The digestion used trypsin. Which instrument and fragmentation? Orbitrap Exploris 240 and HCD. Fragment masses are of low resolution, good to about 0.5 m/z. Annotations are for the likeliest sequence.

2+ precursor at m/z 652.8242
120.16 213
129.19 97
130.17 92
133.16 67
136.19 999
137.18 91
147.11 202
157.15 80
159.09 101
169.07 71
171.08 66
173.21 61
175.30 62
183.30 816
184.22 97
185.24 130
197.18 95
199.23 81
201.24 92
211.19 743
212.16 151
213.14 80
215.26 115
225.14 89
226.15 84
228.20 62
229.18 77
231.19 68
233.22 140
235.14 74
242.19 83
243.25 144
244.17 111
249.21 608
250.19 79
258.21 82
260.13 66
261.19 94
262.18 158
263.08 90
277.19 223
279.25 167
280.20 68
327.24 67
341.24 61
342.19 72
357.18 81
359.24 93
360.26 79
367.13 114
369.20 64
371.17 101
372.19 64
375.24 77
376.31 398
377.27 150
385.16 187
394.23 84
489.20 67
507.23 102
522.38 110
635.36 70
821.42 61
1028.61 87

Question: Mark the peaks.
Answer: 147.11 y1; 262.18 y2; 375.24 y3; 522.38 y4; 1028.61 y8; 277.19 b2; 507.23 b4; 129.19 y1-H2O; 357.18 y3-H2O; 260.13 b2-NH3; 489.20 b4-H2O; 249.21 a2; 120.16 imm. F

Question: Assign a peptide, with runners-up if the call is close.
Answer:
- YLETFEFIDK, 99%

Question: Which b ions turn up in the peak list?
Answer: b2 and b4.